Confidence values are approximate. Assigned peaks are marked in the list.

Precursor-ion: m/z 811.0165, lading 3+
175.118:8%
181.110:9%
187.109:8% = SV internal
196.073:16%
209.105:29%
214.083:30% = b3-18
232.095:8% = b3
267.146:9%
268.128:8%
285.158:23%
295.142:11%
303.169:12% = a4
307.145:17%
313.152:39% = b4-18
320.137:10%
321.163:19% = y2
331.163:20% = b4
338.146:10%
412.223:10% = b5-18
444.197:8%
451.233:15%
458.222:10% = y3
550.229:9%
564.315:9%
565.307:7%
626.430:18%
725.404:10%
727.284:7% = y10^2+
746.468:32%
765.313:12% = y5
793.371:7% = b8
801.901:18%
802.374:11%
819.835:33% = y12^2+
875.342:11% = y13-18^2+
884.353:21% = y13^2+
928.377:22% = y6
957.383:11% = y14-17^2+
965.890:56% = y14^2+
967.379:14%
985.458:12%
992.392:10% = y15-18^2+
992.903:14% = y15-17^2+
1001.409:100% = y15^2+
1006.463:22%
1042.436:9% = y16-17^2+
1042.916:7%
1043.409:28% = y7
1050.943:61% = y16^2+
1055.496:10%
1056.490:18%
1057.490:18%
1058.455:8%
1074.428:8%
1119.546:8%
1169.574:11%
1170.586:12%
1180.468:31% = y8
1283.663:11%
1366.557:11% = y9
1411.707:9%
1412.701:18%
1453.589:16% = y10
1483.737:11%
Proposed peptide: GSSVVAYEGQSWHDYC[Carbamidomethyl]FHC[Propionamide]K [70%]
Measured neutral mass: 2430.028 Da

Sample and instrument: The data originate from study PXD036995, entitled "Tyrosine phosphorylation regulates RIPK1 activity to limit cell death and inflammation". Sample from Homo sapiens. The sample: strain: HEK293T; material: cells; genotype: overexpression of Flag-tagged human RIPK1; treatment: anti-Flag pull-down of Flag-RIPK1; extract: anti-Flag immunoprecipitate, in-gel tryptic digest. The peptides result from digestion with trypsin. Fragmentation by HCD; spectra measured on Orbitrap Fusion.